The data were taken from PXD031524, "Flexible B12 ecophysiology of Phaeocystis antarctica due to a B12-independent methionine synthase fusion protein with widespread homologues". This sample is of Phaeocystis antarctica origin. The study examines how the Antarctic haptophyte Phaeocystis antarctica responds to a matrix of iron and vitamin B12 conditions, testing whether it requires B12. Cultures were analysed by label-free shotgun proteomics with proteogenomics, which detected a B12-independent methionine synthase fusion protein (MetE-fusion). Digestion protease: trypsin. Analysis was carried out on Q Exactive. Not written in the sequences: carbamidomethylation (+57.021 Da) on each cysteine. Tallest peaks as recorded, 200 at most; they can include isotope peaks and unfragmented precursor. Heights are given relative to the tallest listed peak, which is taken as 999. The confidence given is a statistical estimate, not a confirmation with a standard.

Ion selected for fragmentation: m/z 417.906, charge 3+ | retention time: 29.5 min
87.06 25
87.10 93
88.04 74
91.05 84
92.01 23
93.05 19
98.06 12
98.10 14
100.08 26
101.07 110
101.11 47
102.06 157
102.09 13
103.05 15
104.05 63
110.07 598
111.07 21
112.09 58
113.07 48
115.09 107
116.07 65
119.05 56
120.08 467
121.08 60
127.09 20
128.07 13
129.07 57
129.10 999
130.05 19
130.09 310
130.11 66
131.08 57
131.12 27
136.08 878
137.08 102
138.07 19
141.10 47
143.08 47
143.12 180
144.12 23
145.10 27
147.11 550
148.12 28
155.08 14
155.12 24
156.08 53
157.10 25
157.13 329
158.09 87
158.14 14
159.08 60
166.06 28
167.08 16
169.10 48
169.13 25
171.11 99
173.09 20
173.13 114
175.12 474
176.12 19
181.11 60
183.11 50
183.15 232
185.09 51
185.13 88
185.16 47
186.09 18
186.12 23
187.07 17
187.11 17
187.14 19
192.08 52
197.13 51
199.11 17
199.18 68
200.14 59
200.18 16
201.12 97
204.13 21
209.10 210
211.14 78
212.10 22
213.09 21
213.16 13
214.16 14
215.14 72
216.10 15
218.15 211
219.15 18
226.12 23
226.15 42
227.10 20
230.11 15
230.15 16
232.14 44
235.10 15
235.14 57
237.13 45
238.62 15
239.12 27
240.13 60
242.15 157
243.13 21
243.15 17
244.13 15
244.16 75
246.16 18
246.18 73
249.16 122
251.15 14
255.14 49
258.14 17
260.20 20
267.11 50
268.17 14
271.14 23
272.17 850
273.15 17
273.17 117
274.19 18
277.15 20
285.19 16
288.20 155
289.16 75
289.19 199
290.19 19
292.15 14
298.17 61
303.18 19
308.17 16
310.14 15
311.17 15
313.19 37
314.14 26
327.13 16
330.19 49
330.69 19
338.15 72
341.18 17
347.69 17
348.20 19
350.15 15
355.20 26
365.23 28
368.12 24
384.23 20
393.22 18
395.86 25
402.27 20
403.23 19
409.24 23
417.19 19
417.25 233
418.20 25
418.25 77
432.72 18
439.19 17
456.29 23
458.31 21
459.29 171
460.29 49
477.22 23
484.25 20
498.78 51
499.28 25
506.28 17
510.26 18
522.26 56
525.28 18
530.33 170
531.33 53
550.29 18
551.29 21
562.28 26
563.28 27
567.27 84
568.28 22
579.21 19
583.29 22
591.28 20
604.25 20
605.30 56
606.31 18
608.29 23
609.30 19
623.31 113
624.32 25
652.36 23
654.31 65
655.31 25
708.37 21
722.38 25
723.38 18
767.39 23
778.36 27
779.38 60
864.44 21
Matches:
* ALAHETVAGIAAK (0.99)
Formula: C55H94N16O17
Calculated mass: 1250.6983 Da
Backbone bonds with an ion: 11 of 12
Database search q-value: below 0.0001
From protein: NADP-dependent oxidoreductase domain-containing protein (PANT1444_LOCUS8171, A0A7S0HID1)
Measured neutral mass: 1250.696 Da
Stretches of unproven order: A1-L2
Fragment matches: 101.11 immonium K | 102.06 immonium E | 110.07 immonium H | 111.07 immonium H M+1 | 129.10 y1-H2O | 130.09 y1-NH3 | 130.11 y1-H2O M+1 | 145.10 y3++ | 147.11 y1 | 148.12 y1 M+1 | 157.13 a2 | 158.14 a2 M+1 | 185.13 b2 | 200.14 y2-H2O | 201.12 y2-NH3 | 218.15 y2 | 219.15 y2 M+1 | 230.15 y5++ | 242.15 int(AGI) | 243.15 int(AGI) M+1 | 289.19 y3 | 290.19 y3 M+1 | 313.19 int(AGIA) | 338.15 int(AHE) | 365.23 a4 | 393.22 b4 | 402.27 y4 | 439.19 int(AHET) | 459.29 y5 | 460.29 y5 M+1 | 498.78 y10++ | 499.28 y10++ M+1 | 522.26 b5 | 525.28 y11-H2O++ | 530.33 y6 | 531.33 y6 M+1 | 605.30 b6-H2O | 623.31 b6 | 722.38 b7 | 723.38 b7 M+1